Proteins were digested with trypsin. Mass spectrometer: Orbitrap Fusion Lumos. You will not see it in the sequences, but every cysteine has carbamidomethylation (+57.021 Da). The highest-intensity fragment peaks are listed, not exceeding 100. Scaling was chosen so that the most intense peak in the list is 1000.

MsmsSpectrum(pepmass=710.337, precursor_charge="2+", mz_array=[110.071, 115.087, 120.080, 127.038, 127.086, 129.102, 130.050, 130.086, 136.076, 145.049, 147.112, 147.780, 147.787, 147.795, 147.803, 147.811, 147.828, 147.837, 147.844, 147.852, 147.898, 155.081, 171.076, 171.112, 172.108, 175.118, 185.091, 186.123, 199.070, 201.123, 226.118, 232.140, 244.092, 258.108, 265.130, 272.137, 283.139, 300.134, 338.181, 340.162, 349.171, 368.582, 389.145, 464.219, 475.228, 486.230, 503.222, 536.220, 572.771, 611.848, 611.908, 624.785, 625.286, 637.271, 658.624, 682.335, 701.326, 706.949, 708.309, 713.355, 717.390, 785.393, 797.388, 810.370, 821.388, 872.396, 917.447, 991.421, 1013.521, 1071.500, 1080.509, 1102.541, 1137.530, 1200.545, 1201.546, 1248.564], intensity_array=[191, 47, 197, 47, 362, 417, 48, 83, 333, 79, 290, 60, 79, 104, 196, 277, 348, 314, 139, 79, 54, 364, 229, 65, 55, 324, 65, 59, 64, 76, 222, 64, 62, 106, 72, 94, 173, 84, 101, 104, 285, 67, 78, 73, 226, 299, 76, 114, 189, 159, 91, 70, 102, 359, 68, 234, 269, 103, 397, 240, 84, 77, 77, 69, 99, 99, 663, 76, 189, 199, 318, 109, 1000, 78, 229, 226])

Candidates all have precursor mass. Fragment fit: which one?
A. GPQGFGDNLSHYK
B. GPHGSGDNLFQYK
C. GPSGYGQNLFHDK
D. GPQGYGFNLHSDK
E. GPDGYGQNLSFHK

The answer is D. Looking at matched b and y ions, we get 7 for A, 4 for B, 3 for C, 12 for D and 3 for E.

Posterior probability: 99%
Annotated peaks:
m/z 110.07: imm H
m/z 120.08: imm F
m/z 127.09: a2
m/z 129.10: y1-H2O
m/z 130.09: y1-NH3
m/z 136.08: imm Y
m/z 147.11: y1
m/z 155.08: b2
m/z 226.12: internal PQ
m/z 265.13: b3-H2O
m/z 283.14: b3
m/z 338.18: internal LHS
m/z 340.16: b4
m/z 349.17: y3
m/z 475.23: a5
m/z 486.23: y4
m/z 503.22: b5
m/z 624.79: y11-NH3^2
m/z 625.29: y11-NH3^2 M+1
m/z 701.33: parent-H2O^2
m/z 713.36: y6
m/z 917.45: y8
m/z 1071.50: b10
m/z 1080.51: y9
m/z 1137.53: y10
m/z 1248.56: y11-NH3